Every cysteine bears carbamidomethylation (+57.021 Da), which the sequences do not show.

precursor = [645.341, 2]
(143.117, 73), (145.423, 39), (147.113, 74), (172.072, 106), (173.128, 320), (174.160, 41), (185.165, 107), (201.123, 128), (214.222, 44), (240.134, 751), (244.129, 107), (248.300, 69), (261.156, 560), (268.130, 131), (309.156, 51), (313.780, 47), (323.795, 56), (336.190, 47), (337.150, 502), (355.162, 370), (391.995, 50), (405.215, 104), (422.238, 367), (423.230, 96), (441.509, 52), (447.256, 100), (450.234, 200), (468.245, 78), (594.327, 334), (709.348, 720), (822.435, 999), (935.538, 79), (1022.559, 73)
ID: N[-17.0265]GISLIDFSVNK
Estimated confidence: weak
Not ruled out: n/a
Measured neutral mass: 1288.667 Da
Labelled peaks:
147.113: y1
261.156: y2
447.256: y4
594.327: y5
709.348: y6
822.435: y7
1022.559: y9
268.130: b3
355.162: b4
468.245: b5
244.129: y2-NH3
337.150: b4-H2O
450.234: b5-H2O
240.134: a3
173.128: internal IS-CO
201.123: internal IS

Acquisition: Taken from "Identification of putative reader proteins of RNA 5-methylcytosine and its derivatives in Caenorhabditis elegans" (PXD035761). The specimen is from Caenorhabditis elegans. The sample: material: whole worm lysate, RNA bait pulldown; time: gravid adult; medium: NGM plates with E. coli HB101. The proteins were cleaved with trypsin. MS used: Q Exactive. Fragments with a clear isotope pattern were recalculated as singly charged ions.